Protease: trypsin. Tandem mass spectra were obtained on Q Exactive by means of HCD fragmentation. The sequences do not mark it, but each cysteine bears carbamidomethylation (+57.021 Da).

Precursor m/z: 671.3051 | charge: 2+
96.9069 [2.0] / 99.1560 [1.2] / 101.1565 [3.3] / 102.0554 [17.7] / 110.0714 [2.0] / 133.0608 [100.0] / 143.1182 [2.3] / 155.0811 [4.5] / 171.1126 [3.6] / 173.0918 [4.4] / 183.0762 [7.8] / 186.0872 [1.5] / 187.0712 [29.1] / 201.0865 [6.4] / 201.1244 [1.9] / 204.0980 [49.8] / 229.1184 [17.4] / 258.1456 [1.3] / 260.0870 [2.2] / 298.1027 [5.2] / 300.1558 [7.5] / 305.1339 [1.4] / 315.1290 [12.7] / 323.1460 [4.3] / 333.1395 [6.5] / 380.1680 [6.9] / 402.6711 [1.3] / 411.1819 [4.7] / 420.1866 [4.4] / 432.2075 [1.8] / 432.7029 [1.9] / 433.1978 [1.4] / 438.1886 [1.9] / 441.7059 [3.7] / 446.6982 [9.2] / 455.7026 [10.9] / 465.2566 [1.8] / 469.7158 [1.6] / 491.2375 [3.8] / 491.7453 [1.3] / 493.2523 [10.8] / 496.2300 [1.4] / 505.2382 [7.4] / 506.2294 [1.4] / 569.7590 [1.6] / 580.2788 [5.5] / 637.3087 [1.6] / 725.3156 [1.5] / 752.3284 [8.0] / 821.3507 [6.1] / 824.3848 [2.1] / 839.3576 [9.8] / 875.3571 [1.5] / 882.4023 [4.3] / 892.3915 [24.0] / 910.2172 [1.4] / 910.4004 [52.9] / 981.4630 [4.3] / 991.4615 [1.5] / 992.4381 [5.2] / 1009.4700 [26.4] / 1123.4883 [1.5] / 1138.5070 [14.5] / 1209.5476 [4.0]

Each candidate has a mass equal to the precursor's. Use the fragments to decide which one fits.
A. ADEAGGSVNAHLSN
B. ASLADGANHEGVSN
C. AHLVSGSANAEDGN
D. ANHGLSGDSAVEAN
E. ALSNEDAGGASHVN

D, which is ANHGLSGDSAVEAN. b and y ions that find a matching peak: 3 for A, 2 for B, 2 for C, 20 for D and 2 for E.

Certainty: 0.99
Annotated peaks: 102.06 [imm. E], 110.07 [imm. H], 133.06 [y1], 143.12 [int GL-CO], 171.11 [int GL], 173.09 [int EA-CO], 183.08 [int EA-H2O], 186.09 [b2], 187.07 [y2-NH3], 201.09 [int EA], 201.12 [int LS], 204.10 [y2], 229.12 [int VE], 258.15 [int GLS], 260.09 [int SGD], 300.16 [int AVE], 305.13 [b3-H2O], 315.13 [y3-H2O], 323.15 [b3], 333.14 [y3], 380.17 [b4], 411.18 [b9-H2O^2+], 420.19 [b9^2+], 432.21 [y4], 446.70 [b10-H2O^2+], 455.70 [b10^2+], 465.26 [a5], 493.25 [b5], 496.23 [b11-H2O^2+], 505.24 [b11^2+], 569.76 [b12^2+], 580.28 [b6], 637.31 [b7], 752.33 [b8], 821.35 [b9-H2O], 839.36 [b9], 882.40 [a10], 892.39 [b10-H2O], 910.40 [b10], 991.46 [b11-H2O], 992.44 [b11-NH3], 1009.47 [b11], 1138.51 [b12], 1209.55 [b13]